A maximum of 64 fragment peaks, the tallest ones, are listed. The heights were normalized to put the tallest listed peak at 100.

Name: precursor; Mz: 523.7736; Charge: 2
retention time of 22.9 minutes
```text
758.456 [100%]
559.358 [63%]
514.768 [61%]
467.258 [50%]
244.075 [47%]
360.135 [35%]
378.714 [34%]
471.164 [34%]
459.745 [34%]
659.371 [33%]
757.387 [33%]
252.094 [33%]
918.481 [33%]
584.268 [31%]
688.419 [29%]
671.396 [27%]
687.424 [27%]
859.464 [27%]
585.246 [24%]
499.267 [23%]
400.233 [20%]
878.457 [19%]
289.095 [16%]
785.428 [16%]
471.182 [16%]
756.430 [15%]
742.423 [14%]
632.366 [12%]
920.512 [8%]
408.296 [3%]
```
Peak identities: y4 (559.358) | y5 +Q (687.424) | y6 +A (758.456) | y7 +C[Carbamidomethyl] (918.481) | y7(2+) (459.745) | b2 +QC[Carbamidomethyl] (289.095) | b3 +A (360.135) | b4-17 (471.164) | precursor-18(2+) (514.768) | internal AQLW (499.267)
Candidate: QC[Carbamidomethyl]AQLWLK, very strong, 98%
Mods: carbamidomethylation on C2; Molecular formula: C47H75N13O12S; Theoretical neutral mass: 1045.5379 Da; Explained intensity: 46%; Observed mass: 1045.533 Da

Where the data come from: Species: Nicotiana benthamiana. Sample conditions: material: leaf; treatment: TurboID-EYFP-p14 (bait); extract: streptavidin enrichment of biotinylated proteins; dose: 200 µM biotin; time: 40 h post-infiltration plus 6 h biotin; method: timsTOF Pro 2, DDA. Cleavage enzyme: trypsin.